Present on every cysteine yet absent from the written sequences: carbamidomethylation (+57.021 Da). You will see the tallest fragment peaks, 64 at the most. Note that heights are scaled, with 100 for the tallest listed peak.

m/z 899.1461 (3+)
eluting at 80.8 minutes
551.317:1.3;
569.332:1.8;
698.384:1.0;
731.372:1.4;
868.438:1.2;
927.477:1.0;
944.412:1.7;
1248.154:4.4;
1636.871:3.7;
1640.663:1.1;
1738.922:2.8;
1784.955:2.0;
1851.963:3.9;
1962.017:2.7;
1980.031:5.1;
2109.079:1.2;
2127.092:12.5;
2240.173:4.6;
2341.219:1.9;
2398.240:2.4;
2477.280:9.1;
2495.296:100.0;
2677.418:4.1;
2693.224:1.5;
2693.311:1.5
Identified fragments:
  2495.296 y(23)
  2127.092 y(19)
  2477.280 y(23)-H2O
  1980.031 y(18)
  2240.173 y(20)
  1248.154 y(23)^2+
  1851.963 y(17)
  1636.871 y(15)
  1962.017 y(18)-H2O
  2398.240 y(22)
  2341.219 y(21)
  569.332 b(6)
  731.372 y(6)
  551.317 b(6)-H2O
  2109.079 y(19)-H2O
  868.438 y(7)
  698.384 b(7)-H2O
Proposed peptide: SLPGTIFQNTPSLASLSLHNNQLSR
Match confidence: fairly confident, 90%
Mass error: +2.8 ppm
Share of listed intensity explained: 91%
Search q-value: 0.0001
Measured neutral mass: 2694.416 Da

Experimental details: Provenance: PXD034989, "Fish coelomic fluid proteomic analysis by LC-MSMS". The digesting enzyme was trypsin. Acquisition instrument: timsTOF Pro.